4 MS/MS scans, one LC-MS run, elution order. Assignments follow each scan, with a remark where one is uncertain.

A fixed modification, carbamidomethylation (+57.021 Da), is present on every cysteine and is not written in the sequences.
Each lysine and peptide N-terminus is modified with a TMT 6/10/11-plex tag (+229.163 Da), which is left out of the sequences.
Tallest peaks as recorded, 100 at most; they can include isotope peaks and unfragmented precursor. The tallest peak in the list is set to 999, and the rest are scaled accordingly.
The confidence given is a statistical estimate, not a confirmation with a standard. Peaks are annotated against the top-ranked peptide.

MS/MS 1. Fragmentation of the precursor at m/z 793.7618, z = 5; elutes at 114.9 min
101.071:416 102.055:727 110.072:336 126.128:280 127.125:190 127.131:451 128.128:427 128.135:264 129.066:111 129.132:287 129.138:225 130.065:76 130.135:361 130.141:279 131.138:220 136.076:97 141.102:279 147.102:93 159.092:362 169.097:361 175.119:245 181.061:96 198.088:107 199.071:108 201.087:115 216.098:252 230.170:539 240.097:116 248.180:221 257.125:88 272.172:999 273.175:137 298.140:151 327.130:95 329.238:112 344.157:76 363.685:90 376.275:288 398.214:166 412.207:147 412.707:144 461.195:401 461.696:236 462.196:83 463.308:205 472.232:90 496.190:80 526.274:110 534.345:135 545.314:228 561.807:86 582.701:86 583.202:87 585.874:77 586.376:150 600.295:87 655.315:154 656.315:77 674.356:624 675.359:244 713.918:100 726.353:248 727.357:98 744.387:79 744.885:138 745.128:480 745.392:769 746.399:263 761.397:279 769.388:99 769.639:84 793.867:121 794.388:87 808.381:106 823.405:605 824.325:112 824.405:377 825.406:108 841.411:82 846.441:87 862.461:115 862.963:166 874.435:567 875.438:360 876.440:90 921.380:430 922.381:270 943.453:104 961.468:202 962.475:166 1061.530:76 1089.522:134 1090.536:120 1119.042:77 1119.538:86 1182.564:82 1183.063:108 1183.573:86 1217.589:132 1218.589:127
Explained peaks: y1 = 175.119, y2 = 272.172, y4 = 496.190, y7 = 824.325, y8 = 921.380, y8^2 = 461.195, b1 = 329.238, b3 = 545.314, b4 = 674.356, b5 = 745.392, b6 = 874.435, b7 = 961.468, b8 = 1089.522, b9 = 1217.589, b17^2 = 1182.564, y4-98 = 398.214, y5-98 = 526.274, y6-98 = 655.315, y7-98 = 726.353, y8-98 = 823.405, y8-98^2 = 412.207, b7-18 = 943.453, a6 = 846.441, a8 = 1061.530, PA-28 internal = 141.102, PA internal = 169.097, SQ-18 internal = 198.088, EA internal = 201.087, SQ internal = 216.098, QQ internal = 257.125, PAE internal = 298.140, SQQ internal = 344.157, imm Q = 101.071, imm E = 102.055, imm W = 159.092, cleaved tag = 230.170, reporter = 126.128, reporter = 127.125, reporter = 127.131, reporter = 128.128, reporter = 128.135, reporter = 129.132, reporter = 129.138, reporter = 130.135, reporter = 130.141, reporter = 131.138, y2 isotope = 273.175, y8-98^2 isotope = 412.707, y8^2 isotope = 461.696, y8^2 2nd isotope = 462.196, y6-98 isotope = 656.315, b4 isotope = 675.359, y7-98 isotope = 727.357, b5 isotope = 746.399, y8-98 isotope = 824.405, y8-98 2nd isotope = 825.406, b6 isotope = 875.438, b6 2nd isotope = 876.440, y8 isotope = 922.381, b7 isotope = 962.475, b17^2 isotope = 1183.063, b17^2 2nd isotope = 1183.573, b9 isotope = 1218.589
Rank 1: VSEEAESQQWDTSKGDQVS[+79.9663]QN[+0.9840]GLPAEQGS[+79.9663]PR selected as M+1 - 65%; or VSEEAESQQWDTSKGDQVS[+79.9663]QNGLPAEQGS[+79.9663]PR selected as M+2 - 10%; or VSEEAESQQWDTSKGDQVS[+79.9663]Q[+0.9840]NGLPAEQGS[+79.9663]PR selected as M+1 - 5%

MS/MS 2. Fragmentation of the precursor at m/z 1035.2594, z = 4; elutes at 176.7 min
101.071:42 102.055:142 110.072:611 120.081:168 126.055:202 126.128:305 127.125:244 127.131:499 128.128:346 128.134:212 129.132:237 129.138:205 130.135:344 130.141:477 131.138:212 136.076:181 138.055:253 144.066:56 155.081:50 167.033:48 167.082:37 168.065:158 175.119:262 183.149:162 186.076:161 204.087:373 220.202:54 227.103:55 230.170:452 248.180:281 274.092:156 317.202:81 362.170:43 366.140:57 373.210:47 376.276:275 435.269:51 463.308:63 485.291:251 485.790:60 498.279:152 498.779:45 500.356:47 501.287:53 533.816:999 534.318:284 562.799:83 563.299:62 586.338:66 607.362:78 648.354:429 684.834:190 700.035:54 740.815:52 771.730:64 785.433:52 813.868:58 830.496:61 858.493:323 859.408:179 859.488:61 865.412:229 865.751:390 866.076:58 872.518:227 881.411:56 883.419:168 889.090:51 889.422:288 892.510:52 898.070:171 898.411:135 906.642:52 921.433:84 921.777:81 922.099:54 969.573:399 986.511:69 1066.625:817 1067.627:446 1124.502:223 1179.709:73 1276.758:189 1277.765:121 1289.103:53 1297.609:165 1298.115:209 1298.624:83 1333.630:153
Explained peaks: y1 = 175.119, y4 = 500.356, y8 = 872.518, y9 = 969.573, y9^2 = 485.291, y10 = 1066.625, y10^2 = 533.816, y11 = 1179.709, y12 = 1276.758, b1 = 317.202, b3 = 501.287, b4 = 648.354, b6 = 858.493, b7^2 = 498.279, b8^2 = 562.799, b10^2 = 684.834, b18-98^2 = 1289.103, a6 = 830.496, imm E = 102.055, imm H = 110.072, imm F = 120.081, cleaved tag = 230.170, reporter = 126.128, reporter = 127.125, reporter = 127.131, reporter = 128.128, reporter = 128.134, reporter = 129.132, reporter = 129.138, reporter = 130.135, reporter = 130.141, reporter = 131.138, y9^2 isotope = 485.790, b7^2 isotope = 498.779, y10^2 isotope = 534.318, b8^2 isotope = 563.299, b6 isotope = 859.488, y10 isotope = 1067.627, y12 isotope = 1277.765
Rank 1: SPSFPIHEEDEEKLS[+79.9663]EDS[+79.9663]DAPLPPSGVELVLR selected as M+1 - 99%
Elemental formula: C170[13C]8H282N40[15N]2O66P2 | Order not shown by the fragments: P2-S3, P5-I6, E9-D10, E11-A20, S25-E28, L29-L31

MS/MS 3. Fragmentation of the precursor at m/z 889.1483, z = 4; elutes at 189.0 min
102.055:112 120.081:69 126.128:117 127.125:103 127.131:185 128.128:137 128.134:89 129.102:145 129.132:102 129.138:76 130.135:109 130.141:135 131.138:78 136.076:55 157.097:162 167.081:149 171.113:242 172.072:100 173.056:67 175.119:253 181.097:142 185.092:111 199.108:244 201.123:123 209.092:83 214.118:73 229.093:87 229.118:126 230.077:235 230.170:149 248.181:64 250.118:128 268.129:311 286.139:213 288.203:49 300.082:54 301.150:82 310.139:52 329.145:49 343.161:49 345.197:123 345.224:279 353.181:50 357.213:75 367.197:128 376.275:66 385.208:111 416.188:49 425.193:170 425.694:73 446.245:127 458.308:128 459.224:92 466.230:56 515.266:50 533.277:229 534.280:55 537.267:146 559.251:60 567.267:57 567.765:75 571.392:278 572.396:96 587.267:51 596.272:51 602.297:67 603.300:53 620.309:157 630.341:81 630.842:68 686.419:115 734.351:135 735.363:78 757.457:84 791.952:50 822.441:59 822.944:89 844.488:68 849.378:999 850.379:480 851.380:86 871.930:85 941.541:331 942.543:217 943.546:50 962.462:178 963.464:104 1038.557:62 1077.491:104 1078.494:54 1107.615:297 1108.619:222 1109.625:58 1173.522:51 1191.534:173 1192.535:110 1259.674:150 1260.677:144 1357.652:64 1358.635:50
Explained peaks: y1 = 175.119, y2 = 288.203, y3 = 345.224, y4 = 458.308, y5 = 571.392, y6 = 686.419, y7 = 757.457, y8 = 844.488, y9 = 941.541, b1 = 345.197, b2 = 446.245, b3 = 533.277, b4 = 620.309, b5 = 734.351, b6 = 849.378, b7 = 962.462, y11-98 = 1107.615, b3-18 = 515.266, b4-18 = 602.297, b10-17 = 1173.522, GGV internal = 214.118, NGG internal = 229.093, GVE-18 internal = 268.129, GVE internal = 286.139, NDI internal = 343.161, PSTV internal = 385.208, imm E = 102.055, cleaved tag = 230.170, reporter = 126.128, reporter = 127.125, reporter = 127.131, reporter = 128.128, reporter = 128.134, reporter = 129.132, reporter = 129.138, reporter = 130.135, reporter = 130.141, reporter = 131.138, b3 isotope = 534.280, y5 isotope = 572.396, b4-18 isotope = 603.300, b6 isotope = 850.379, b6 2nd isotope = 851.380, y9 isotope = 942.543, y9 2nd isotope = 943.546, b7 isotope = 963.464, y11-98 isotope = 1108.619, y11-98 2nd isotope = 1109.625
Rank 1: DTSSNDINGGVEPT[+79.9663]PSTVST[+79.9663]PS[+79.9663]PSADLLGLR - 25%; or DTSSNDINGGVEPTPSTVS[+79.9663]T[+79.9663]PS[+79.9663]PSADLLGLR - 15%; or DTSSNDINGGVEPTPS[+79.9663]TVST[+79.9663]PS[+79.9663]PSADLLGLR - 10%; or DTSSNDINGGVEPT[+79.9663]PS[+79.9663]TVSTPS[+79.9663]PSADLLGLR - 10%

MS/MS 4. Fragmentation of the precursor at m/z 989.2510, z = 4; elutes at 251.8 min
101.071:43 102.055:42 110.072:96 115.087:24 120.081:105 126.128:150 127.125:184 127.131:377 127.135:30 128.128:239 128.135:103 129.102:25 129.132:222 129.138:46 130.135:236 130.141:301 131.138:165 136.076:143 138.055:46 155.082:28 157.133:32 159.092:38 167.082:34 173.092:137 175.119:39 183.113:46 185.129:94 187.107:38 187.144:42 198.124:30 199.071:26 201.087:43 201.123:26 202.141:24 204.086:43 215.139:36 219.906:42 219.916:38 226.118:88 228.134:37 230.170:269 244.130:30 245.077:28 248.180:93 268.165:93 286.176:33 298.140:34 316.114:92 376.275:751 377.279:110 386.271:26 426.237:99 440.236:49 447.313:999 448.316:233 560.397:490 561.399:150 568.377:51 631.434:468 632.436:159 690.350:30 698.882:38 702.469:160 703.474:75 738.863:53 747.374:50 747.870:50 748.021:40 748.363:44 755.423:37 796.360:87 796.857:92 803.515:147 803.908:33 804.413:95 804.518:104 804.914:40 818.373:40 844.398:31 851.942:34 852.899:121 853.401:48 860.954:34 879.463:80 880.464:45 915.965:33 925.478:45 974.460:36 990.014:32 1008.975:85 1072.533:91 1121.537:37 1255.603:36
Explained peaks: y1 = 376.275, y2 = 447.313, y3 = 560.397, y4 = 631.434, y5 = 702.469, y6 = 803.515, b1 = 386.271, b5 = 879.463, b5^2 = 440.236, b12^2 = 796.360, b13^2 = 852.899, b3-98 = 568.377, b11-98^2 = 690.350, b12-98^2 = 747.374, b13-98^2 = 803.908, AT-18 internal = 155.082, LA-28 internal = 157.133, AT internal = 173.092, SI-18 internal = 183.113, LA internal = 185.129, VS internal = 187.107, TL-28 internal = 187.144, PQ-28 internal = 198.124, AE internal = 201.087, SI internal = 201.123, TL internal = 215.139, PQ internal = 226.118, IN internal = 228.134, TAA internal = 244.130, ED internal = 245.077, LAT-18 internal = 268.165, LAT internal = 286.176, AED internal = 316.114, imm Q = 101.071, imm E = 102.055, cleaved tag = 230.170, reporter = 126.128, reporter = 127.125, reporter = 127.131, reporter = 127.135, reporter = 128.128, reporter = 128.135, reporter = 129.132, reporter = 129.138, reporter = 130.135, reporter = 130.141, reporter = 131.138, y1 isotope = 377.279, y2 isotope = 448.316, y3 isotope = 561.399, y4 isotope = 632.436, y5 isotope = 703.474, b12-98^2 isotope = 747.870, b12^2 isotope = 796.857, y6 isotope = 804.518, b13^2 isotope = 853.401, b5 isotope = 880.464
Rank 1: RLS[+79.9663]NVSS[+79.9663]SGSINLLES[+79.9663]PQLATLAEDVTAALAK - 20%; or RLS[+79.9663]NVS[+79.9663]SSGSINLLES[+79.9663]PQLATLAEDVTAALAK - 20%; or RLS[+79.9663]NVSSS[+79.9663]GSINLLES[+79.9663]PQLATLAEDVTAALAK - 20%; or RLS[+79.9663]NVSSSGS[+79.9663]INLLES[+79.9663]PQLATLAEDVTAALAK - 15%

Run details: Sample organism: Mus musculus. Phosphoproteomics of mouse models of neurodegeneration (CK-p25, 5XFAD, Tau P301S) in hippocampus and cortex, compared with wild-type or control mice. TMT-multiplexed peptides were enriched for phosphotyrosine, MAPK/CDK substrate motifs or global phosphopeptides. Protein digestion was performed with trypsin. Acquired with HCD fragmentation.